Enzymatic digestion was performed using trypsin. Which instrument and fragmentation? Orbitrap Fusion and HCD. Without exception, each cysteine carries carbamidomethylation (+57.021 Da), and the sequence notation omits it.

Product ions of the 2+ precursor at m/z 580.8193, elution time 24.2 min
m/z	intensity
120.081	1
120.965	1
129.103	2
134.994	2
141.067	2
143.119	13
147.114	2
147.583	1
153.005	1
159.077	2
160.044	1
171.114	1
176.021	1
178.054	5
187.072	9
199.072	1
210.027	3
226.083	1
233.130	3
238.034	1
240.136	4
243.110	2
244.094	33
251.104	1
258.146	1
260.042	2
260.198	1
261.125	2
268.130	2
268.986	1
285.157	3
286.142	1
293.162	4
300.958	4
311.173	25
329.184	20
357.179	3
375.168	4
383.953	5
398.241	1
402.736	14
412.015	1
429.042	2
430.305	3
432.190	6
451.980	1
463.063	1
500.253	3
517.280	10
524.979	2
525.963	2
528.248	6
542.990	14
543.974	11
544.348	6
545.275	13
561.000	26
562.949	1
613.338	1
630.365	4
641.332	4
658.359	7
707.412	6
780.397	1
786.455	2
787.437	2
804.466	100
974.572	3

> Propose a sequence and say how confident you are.
ADGIPYNGLIK
Probability: 99%
Next best: none close

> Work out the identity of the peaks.
- y1-H2O, 129.103
- int GI-CO, 143.119
- y1, 147.114
- a2, 159.077
- int GI, 171.114
- b2, 187.072
- b3-H2O, 226.083
- int PY-CO, 233.130
- b3, 244.094
- y2, 260.198
- int PY, 261.125
- int NGL, 285.157
- int DGI, 286.142
- a4, 329.184
- b4, 357.179
- int PYN, 375.168
- int NGLI, 398.241
- y7++, 402.736
- y4, 430.305
- int PYNG, 432.190
- y5, 544.348
- int PYNGL, 545.275
- int PYNGLI, 658.359
- y6, 707.412
- y7-NH3, 787.437
- y7, 804.466
- y9, 974.572

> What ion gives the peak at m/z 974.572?
The ion y9 gives the peak at m/z 974.572; it corresponds to the last 9 residues (GIPYNGLIK), charge 1+.

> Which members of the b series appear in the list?
b2, b3 and b4.

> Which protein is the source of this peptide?
Hypothetical (Diheme) protein (KsCSTR_07890, Q1PZE6, Kuenenia stuttgartiensis), residues 244 to 254.